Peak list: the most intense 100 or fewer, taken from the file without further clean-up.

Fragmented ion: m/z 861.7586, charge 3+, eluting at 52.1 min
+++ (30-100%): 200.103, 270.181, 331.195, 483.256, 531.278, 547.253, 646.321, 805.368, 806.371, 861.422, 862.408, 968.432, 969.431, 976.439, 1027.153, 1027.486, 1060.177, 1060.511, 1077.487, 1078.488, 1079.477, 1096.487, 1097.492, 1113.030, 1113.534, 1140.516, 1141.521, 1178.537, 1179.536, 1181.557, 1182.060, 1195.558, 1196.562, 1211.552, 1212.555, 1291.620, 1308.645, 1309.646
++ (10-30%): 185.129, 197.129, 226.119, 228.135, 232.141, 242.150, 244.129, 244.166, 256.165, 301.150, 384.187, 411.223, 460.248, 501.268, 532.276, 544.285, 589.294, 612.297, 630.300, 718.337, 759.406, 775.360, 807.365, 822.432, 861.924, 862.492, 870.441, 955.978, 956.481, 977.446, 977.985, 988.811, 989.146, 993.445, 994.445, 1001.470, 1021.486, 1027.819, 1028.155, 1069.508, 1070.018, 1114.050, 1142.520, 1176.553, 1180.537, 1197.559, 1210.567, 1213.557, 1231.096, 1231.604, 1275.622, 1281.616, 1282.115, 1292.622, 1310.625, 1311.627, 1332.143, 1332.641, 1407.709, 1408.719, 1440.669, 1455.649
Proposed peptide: TAQTVEPGTYQVIVQYSEEEVGR 0.99
Mods: none | Elemental formula: C112H175N29O41 | Calculated monoisotopic mass: 2582.2500 Da | Precursor error: +1.5 ppm | Intensity explained: 36% | Cleavages seen: 12 of 22 | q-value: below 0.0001 | Protein's organism: Cupriavidus necator | Neutral mass: 2582.254 Da | Order not fixed by the main ion series: T1-Q3, T4-V5, E6-Q11, E20-V21, G22-R23
Fragment matches: y2+ = 232.141; b3+ = 301.150; b4-H2O+ = 384.187; y4+ = 460.248; b5-H2O+ = 483.256; b5+ = 501.268; int(PGTYQ) = 547.253; y5+ = 589.294; b6-H2O+ = 612.297; int(PGTYQV) = 646.321; y6+ = 718.337; y7+ = 805.368; y7+ 13C = 806.371; y8+ = 968.432; y8+ 13C = 969.431; y9+ = 1096.487; y9+ 13C = 1097.492; b11+ = 1176.553; y10-NH3+ = 1178.537; y10-NH3+ 13C = 1179.536; y10-NH3+ 13C2 = 1180.537; y10+ = 1195.558; y10+ 13C = 1196.562; y10+ 13C2 = 1197.559; b12+ = 1275.622; y11-NH3+ = 1291.620; y11-NH3+ 13C = 1292.622; y11+ = 1308.645; y11+ 13C = 1309.646; y12+ = 1407.709; y12+ 13C = 1408.719

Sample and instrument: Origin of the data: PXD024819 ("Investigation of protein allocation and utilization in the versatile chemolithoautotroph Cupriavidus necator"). This sample is of Cupriavidus necator H16 origin. The sample: strain: H16 (DSM 428); genome: GCA_000009285.2; material: whole cells; setting: chemostat steady state; medium: minimal medium, ammonium limitation (fructose carbon source); dilution rate: 0.25 per hour. The sample was digested using trypsin. Instrument: Q Exactive HF (fragmentation by HCD).